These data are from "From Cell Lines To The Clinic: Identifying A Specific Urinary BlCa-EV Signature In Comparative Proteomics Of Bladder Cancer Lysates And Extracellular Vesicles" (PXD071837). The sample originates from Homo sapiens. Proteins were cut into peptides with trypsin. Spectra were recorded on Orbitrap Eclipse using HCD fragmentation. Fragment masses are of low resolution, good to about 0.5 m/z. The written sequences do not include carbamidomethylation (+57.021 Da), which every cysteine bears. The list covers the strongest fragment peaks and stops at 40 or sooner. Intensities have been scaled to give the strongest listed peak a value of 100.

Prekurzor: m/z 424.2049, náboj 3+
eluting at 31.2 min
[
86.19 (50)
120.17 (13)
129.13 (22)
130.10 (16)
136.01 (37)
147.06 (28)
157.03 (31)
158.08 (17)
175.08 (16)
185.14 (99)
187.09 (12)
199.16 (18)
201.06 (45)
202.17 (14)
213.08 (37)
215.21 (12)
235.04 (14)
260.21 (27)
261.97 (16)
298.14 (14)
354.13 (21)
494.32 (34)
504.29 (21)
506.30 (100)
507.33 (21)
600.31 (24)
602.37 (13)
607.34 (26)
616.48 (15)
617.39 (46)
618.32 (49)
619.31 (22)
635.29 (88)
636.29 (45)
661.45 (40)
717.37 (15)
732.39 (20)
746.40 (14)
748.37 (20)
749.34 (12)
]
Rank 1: AEGYTM[Oxidation]NVEIK (99%)
PTMs: oxidation on M6; Explained intensity: 31%; Bond coverage: 6 of 10; Protein: Hydrocephalus-inducing protein homolog (HYDIN, Q4G0P3); Residues: 4184-4194; Organism: Homo sapiens; Neutral mass: 1269.593 Da
Ion assignments:
[
86.19 (50) = Imm-L/I
120.17 (13) = unknown
129.13 (22) = y1-H2O
130.10 (16) = unknown
136.01 (37) = Imm-Y
147.06 (28) = y1
157.03 (31) = unknown
158.08 (17) = unknown
175.08 (16) = unknown
185.14 (99) = unknown
187.09 (12) = unknown
199.16 (18) = unknown
201.06 (45) = b2
202.17 (14) = unknown
213.08 (37) = unknown
215.21 (12) = unknown
235.04 (14) = unknown
260.21 (27) = y2
261.97 (16) = b5^2
298.14 (14) = unknown
354.13 (21) = unknown
494.32 (34) = unknown
504.29 (21) = unknown
506.30 (100) = b9^2
507.33 (21) = unknown
600.31 (24) = y10^2
602.37 (13) = y5
607.34 (26) = unknown
616.48 (15) = unknown
617.39 (46) = unknown
618.32 (49) = unknown
619.31 (22) = unknown
635.29 (88) = unknown
636.29 (45) = unknown
661.45 (40) = unknown
717.37 (15) = unknown
732.39 (20) = unknown
746.40 (14) = unknown
748.37 (20) = unknown
749.34 (12) = unknown
]